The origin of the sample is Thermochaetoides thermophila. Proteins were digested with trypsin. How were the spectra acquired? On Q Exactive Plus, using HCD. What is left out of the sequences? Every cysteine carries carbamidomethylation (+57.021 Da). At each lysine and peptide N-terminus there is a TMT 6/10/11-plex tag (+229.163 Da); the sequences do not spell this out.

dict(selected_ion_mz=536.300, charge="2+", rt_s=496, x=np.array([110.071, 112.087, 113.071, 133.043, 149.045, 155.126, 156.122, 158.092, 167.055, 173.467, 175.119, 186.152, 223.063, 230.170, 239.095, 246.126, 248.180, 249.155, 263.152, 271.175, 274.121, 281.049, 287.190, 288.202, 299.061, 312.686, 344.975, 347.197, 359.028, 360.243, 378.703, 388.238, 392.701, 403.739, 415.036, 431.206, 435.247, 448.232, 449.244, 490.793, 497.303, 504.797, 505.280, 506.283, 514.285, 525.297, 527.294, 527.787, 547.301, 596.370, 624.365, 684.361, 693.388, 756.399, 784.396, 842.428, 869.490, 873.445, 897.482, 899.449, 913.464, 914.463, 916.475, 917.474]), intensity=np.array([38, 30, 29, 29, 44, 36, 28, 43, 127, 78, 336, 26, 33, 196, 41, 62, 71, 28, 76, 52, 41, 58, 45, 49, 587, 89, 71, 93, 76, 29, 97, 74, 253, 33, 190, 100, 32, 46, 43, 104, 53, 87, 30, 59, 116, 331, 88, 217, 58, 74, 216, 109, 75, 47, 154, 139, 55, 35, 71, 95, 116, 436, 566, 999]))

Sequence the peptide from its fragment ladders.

In neutral form, the 2+ precursor at m/z 536.300 has a mass of 1070.585 Da.

From the C-terminus, the y series, with water plus one proton (19.018) as its origin:
y1 175.119: +156.101 = R
y2 288.202: +113.083 = L/I
y3 448.232: +160.030 = C(+57.02)
y4 547.301: +99.069 = V
y5 684.361: +137.060 = H
From the last y ion up to MH+: 387.23 = a gap (could be A + S, or G + T, after taking off the terminal +229.16, in either order)

In the b series, reading runs from the N-terminus and begins at a proton (1.007):
b1 287.190: +286.183 = G with the terminal +229.16
b2 388.238: +101.048 = T
b3 525.297: +137.059 = H
b4 624.365: +99.068 = V
b5 784.396: +160.031 = C(+57.02)
b6 897.482: +113.086 = L/I
MH+ - H2O - last b ion: 156.10 = R

Answer: the peptide is GTHVCLR, with calculated mass 1070.586 Da. Caveat: nothing in these steps tells L from I.

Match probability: 99%
Peak assignments: imm H at 110.071, imm R-NH3 at 112.087, imm C(cam) at 133.043, y1-NH3+ at 158.092, y1+ at 175.119, whole tag at 230.170, y2-NH3+ at 271.175, b1+ at 287.190, y2+ at 288.202, b4++ at 312.686, a2+ at 360.243, b2+ at 388.238, b5++ at 392.701, y3-NH3+ at 431.206, y3+ at 448.232, b6++ at 449.244, a3+ at 497.303, b3+ at 525.297, precursor-H2O++ at 527.294, precursor-NH3++ at 527.787, y4+ at 547.301, a4+ at 596.370, b4+ at 624.365, y5+ at 684.361, a5+ at 756.399, b5+ at 784.396, a6+ at 869.490, b6+ at 897.482